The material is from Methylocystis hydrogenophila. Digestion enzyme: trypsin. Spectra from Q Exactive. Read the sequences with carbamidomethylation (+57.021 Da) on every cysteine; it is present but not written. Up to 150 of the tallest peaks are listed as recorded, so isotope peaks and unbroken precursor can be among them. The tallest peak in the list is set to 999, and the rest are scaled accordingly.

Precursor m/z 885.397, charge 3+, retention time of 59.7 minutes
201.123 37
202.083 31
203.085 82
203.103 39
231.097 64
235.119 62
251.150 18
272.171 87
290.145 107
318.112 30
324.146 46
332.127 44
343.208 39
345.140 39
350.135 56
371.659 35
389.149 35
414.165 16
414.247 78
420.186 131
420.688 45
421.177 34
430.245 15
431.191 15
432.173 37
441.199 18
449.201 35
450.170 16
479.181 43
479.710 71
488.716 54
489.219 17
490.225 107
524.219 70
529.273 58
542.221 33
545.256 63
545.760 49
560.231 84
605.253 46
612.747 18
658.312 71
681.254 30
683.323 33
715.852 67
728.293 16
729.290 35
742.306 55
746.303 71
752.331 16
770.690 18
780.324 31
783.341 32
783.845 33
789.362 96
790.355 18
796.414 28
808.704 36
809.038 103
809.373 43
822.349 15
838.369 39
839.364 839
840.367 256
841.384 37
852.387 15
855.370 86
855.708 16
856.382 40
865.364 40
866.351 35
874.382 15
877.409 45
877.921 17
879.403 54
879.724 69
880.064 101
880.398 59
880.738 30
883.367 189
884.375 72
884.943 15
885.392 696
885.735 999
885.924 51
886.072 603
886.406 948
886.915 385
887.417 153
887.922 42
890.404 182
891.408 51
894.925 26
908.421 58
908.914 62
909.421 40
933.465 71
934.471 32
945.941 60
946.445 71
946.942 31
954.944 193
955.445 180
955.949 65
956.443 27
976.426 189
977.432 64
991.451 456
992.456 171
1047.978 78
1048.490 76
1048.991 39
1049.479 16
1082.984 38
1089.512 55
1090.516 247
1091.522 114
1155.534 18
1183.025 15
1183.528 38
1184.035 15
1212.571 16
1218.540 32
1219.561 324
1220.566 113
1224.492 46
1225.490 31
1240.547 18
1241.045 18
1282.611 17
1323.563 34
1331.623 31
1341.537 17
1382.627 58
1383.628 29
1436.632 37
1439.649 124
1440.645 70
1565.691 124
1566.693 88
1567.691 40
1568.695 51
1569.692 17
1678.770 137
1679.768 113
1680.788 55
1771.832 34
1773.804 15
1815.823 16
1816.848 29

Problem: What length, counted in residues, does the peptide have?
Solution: 22 amino acid residues.

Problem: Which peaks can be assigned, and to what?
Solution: 290.145 = y2; 490.225 = y4; 605.253 = y5; 742.306 = y6; 371.659 = y6(2+); 839.364 = y7; 420.186 = y7(2+); 976.426 = y8; 488.716 = y8(2+); 1089.512 = y9; 545.256 = y9(2+); 1218.540 = y10; 1331.623 = y11; 715.852 = y12(2+); 1771.832 = y15; 954.944 = y16(2+); 1047.978 = y17(2+); 1155.534 = y19(2+); 770.690 = y19(3+); 1212.571 = y20(2+); 808.704 = y20(3+); 231.097 = b2; 345.140 = b3; 432.173 = b4; 560.231 = b5; 746.303 = b6; 883.367 = b7; 1224.492 = b10; 612.747 = b10(2+); 1323.563 = b11; 1436.632 = b12; 1565.691 = b13; 783.341 = b13(2+); 1678.770 = b14; 1815.823 = b15; 908.421 = b15(2+); 1082.984 = b18(2+); 1183.025 = b20(2+); 1240.547 = b21(2+); 822.349 = y7-NH3; 479.710 = y8-H2O(2+); 877.409 = y15-H2O(2+); 945.941 = y16-H2O(2+); 414.165 = b4-H2O; 542.221 = b5-H2O; 728.293 = b6-H2O; 729.290 = b6-NH3; 865.364 = b7-H2O; 866.351 = b7-NH3; 203.103 = a2; 855.370 = a7; 879.403 = p-H2O(3+); 879.724 = p-NH3(3+); 202.083 = int. NS; 235.119 = int. HP; 251.150 = int. IH; 324.146 = int. WH; 441.199 = int. PEDV; 683.323 = int. PEDVLE; 420.688 = y7(2+) M+1; 489.219 = y8(2+) M+1; 545.760 = y9(2+) M+1; 783.845 = b13(2+) M+1; 840.367 = y7 M+1; 880.064 = p-NH3(3+) M+1; 880.398 = p-NH3(3+) M+2; 880.738 = p-NH3(3+) M+3; 884.375 = b7 M+1; 946.445 = y16-H2O(2+) M+1; 946.942 = y16-H2O(2+) M+2; 955.445 = y16(2+) M+1; 955.949 = y16(2+) M+2; 956.443 = y16(2+) M+3; 977.432 = y8 M+1; 1183.528 = b20(2+) M+1; 1184.035 = b20(2+) M+2; 1225.490 = b10 M+1; 1241.045 = b21(2+) M+1; 1566.693 = b13 M+1; 1567.691 = b13 M+2; 1568.695 = b13 M+3; 1679.768 = b14 M+1

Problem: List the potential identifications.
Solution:
  TENSQWHPEDVLEIHPHDAEDR	0.99